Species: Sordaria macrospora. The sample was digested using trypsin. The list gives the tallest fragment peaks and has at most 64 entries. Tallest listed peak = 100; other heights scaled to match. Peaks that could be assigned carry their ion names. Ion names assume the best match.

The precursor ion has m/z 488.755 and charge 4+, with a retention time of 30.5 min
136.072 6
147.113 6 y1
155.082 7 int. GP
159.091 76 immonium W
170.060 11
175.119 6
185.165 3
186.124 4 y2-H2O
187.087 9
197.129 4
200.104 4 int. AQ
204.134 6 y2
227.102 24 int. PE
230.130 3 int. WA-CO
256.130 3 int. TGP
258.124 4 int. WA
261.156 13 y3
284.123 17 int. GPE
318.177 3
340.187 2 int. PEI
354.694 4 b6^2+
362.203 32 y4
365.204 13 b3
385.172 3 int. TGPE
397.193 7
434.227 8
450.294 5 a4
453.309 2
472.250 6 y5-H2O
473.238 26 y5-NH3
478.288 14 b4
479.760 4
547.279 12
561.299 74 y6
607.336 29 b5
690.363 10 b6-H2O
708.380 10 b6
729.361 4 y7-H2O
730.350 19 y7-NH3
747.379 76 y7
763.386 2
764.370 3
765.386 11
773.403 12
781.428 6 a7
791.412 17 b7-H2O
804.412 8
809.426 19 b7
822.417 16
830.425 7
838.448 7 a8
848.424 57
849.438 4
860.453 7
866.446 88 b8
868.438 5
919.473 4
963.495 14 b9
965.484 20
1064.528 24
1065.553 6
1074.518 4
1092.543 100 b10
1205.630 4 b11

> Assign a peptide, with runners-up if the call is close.
RAHIETTGPEIWAQTGGK [99%]